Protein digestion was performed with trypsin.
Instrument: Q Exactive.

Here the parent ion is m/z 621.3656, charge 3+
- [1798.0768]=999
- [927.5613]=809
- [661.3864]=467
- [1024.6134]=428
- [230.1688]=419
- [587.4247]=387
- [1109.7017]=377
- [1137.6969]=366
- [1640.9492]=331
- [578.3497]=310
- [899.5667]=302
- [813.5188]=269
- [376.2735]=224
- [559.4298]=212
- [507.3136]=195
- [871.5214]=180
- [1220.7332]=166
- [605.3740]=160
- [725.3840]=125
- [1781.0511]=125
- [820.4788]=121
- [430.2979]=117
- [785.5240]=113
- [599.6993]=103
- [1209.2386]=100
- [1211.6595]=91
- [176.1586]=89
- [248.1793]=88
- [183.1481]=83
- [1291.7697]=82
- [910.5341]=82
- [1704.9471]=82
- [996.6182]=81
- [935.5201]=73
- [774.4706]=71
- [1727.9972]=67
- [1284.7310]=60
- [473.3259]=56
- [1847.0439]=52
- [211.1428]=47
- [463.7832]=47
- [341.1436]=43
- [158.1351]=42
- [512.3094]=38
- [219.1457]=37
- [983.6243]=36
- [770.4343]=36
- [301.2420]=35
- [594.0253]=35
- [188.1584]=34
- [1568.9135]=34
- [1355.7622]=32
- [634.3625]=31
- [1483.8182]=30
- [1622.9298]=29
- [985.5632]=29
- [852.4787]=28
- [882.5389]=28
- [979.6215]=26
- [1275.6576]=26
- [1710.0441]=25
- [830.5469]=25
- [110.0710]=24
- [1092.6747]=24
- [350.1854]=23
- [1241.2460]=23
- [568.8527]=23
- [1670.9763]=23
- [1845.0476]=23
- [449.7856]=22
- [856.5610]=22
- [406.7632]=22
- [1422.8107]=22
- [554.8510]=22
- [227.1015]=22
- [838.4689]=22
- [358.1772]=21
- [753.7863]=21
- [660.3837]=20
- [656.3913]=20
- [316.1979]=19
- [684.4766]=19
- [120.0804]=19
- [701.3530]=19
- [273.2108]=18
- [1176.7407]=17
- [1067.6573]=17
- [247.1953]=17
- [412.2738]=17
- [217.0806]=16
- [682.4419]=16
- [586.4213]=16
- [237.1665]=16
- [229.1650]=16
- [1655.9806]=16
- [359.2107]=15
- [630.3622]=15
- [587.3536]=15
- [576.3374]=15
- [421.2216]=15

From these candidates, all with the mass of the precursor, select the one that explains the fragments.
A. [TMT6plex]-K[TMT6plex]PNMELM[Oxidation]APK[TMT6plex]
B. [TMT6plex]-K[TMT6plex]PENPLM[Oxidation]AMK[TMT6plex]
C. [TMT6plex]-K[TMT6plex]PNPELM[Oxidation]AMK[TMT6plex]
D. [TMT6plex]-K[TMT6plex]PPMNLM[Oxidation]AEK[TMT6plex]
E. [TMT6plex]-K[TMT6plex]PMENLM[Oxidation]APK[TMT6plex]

[TMT6plex]-K[TMT6plex]PENPLM[Oxidation]AMK[TMT6plex], candidate B. For the b and y ions, the match counts are 6 for A, 15 for B, 12 for C, 4 for D and 6 for E.

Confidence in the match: 99%
Identified fragments: 230.1688: cleaved tag, 341.1436: PEN internal, 358.1772: PLM[Oxidation] internal, 376.2735: y1, 507.3136: y2, 559.4298: a1, 578.3497: y3, 587.4247: b1, 634.3625: b7-NH3^2+, 661.3864: y4-CH4SO, 684.4766: b2, 725.3840: y4, 774.4706: y5-CH4SO, 785.5240: a3, 813.5188: b3, 838.4689: y5, 871.5214: y6-CH4SO, 899.5667: a4, 910.5341: b4-NH3, 927.5613: b4, 935.5201: y6, 985.5632: y7-CH4SO, 996.6182: a5, 1024.6134: b5, 1109.7017: a6, 1137.6969: b6, 1211.6595: y9-CH4SO, 1220.7332: b7-CH4SO, 1275.6576: y9, 1284.7310: b7, 1291.7697: b8-CH4SO, 1355.7622: b8, 1422.8107: b9-CH4SO